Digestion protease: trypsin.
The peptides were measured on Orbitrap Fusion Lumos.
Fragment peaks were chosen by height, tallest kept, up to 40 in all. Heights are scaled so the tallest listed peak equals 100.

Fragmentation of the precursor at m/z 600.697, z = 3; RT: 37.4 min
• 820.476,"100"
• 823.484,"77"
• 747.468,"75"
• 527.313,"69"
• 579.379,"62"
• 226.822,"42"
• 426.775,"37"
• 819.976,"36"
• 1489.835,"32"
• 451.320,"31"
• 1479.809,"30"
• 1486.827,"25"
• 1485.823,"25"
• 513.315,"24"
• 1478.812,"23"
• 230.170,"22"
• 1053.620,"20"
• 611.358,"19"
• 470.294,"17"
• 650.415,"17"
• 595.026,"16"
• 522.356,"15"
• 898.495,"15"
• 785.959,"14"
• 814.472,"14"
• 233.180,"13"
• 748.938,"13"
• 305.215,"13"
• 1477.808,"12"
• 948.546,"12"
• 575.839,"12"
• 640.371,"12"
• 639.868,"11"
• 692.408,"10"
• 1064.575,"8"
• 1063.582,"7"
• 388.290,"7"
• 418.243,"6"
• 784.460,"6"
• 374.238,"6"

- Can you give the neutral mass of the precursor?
  1799.069 Da [(m/z − 1.00728) × 3].

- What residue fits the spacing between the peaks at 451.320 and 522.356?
  The gap comes to 71.036. The residue that fits is alanine (A), residue mass 71.037.

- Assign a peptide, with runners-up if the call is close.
  (tmtpro)-K(tmtpro)DSNPAGAK(tmtpro)
ID confidence: firm

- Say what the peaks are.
  305.22: intact tag
374.24: y(5)++
426.78: b(2)++
451.32: y(1)
470.29: b(3)++
522.36: y(2)
527.31: b(4)++
575.84: b(5)++
579.38: y(3)
595.03: precursor-NH3+++
611.36: b(6)++
639.87: b(7)++
640.37: b(7)++ 13C
650.42: y(4)
747.47: y(5)
948.55: y(7)
1053.62: b(4)

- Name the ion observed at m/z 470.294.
  m/z 470.294: b(3)++, the first 3 residues (KDS), charge 2+.